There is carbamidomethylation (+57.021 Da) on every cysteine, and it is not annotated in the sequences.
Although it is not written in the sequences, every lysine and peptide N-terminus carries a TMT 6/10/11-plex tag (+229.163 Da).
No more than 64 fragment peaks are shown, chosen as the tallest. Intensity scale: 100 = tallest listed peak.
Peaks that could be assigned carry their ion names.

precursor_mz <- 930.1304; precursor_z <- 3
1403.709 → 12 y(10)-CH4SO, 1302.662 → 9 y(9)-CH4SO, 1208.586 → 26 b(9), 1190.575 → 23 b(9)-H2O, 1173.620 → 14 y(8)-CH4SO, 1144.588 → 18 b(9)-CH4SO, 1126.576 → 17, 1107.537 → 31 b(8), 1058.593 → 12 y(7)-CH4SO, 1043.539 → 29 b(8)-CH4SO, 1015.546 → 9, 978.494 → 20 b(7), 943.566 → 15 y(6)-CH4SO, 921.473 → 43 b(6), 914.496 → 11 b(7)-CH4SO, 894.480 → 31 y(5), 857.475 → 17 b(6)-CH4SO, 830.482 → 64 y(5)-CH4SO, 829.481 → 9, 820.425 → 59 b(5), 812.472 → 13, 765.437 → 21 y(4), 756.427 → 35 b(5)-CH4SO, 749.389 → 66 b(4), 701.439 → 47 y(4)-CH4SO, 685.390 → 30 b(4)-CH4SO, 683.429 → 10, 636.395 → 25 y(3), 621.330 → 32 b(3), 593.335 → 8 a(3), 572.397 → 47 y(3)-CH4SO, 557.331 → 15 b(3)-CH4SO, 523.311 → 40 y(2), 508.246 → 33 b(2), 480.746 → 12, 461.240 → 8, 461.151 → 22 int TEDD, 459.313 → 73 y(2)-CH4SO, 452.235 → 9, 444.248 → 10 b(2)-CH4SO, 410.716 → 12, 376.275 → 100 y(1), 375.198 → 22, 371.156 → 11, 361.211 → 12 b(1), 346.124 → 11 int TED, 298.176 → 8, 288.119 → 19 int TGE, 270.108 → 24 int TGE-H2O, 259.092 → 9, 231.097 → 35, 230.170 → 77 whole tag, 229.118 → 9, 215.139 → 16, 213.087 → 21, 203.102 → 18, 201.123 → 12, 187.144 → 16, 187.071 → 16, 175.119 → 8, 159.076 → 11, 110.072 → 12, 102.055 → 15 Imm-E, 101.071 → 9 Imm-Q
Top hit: MM[Oxidation]LQATGETITEDDIEELM[Oxidation]K, 0.95
Molecular formula: C111[13C]8H200N24[15N]2O43S3
Monoisotopic mass: 2787.3634 Da
Explained intensity: 79%
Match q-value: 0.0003
Species: Mus musculus

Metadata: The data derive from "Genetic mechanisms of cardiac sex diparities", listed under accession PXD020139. Species sampled: Mus musculus. Hearts lysed with or without subcellular fractionation, reduced (TCEP), alkylated (CAM), methanol/chloroform precipitated, trypsin digested, TMT 10-plex labelled (adult) or label-free (e9.5), StageTip or high-pH reversed-phase fractionated into 10 fractions, LC-MS/MS on Q Exactive HF. Recorded for this sample: material: heart; mixed conditions: sexes and strains or genotypes in one TMT set; fraction: 3. Peptides were generated by digestion with trypsin. The spectra come from Q Exactive HF, and fragmentation was by HCD.